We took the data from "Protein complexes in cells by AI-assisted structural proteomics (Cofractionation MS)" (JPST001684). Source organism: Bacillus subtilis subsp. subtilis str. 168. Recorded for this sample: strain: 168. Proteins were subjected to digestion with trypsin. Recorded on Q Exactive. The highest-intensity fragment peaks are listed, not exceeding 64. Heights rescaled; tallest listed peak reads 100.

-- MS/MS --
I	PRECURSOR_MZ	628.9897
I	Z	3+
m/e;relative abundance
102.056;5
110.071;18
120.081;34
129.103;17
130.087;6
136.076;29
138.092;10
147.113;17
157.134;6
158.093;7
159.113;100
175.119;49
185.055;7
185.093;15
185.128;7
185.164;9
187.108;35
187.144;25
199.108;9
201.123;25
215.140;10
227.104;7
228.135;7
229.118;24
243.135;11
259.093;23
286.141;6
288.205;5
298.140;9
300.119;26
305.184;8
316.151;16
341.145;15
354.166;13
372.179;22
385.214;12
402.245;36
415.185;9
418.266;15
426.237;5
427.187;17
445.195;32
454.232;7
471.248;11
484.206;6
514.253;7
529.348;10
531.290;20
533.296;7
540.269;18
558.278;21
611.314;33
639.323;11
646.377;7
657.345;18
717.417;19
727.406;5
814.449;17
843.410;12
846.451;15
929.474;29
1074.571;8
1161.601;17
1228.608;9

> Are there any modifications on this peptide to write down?
None to report.

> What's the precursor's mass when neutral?
Taking the proton mass 1.00728 off the m/z and then multiplying by 3 gives 1883.947 Da.

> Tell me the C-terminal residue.
R, that is, arginine.

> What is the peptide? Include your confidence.
SVEELVADLDSVPENIR
P(correct): 0.99

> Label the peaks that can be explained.
y1: 175.12
y2: 288.21
y3: 402.25
y4: 531.29
y6: 727.41
y7: 814.45
y8: 929.47
y11: 1228.61
b2: 187.11
b3: 316.15
b4: 445.20
b5: 558.28
b6: 657.35
b8: 843.41
y1-NH3: 158.09
y3-NH3: 385.21
y5-NH3: 611.31
b3-H2O: 298.14
b4-H2O: 427.19
b5-H2O: 540.27
a2: 159.11
int(PE-CO): 199.11
int(VE-CO): 201.12
int(EL-CO): 215.14
int(PE): 227.10
int(NI): 228.14
int(VE): 229.12
int(EL): 243.14
int(EE): 259.09
int(VAD): 286.14
int(PEN): 341.15
int(EEL-H2O): 354.17
int(EEL): 372.18
int(ADLD): 415.19
int(PENI): 454.23
int(VEEL): 471.25
imm. E: 102.06

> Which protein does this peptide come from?
Superoxide dismutase [Mn] (sodA, P54375), residues 53 to 69.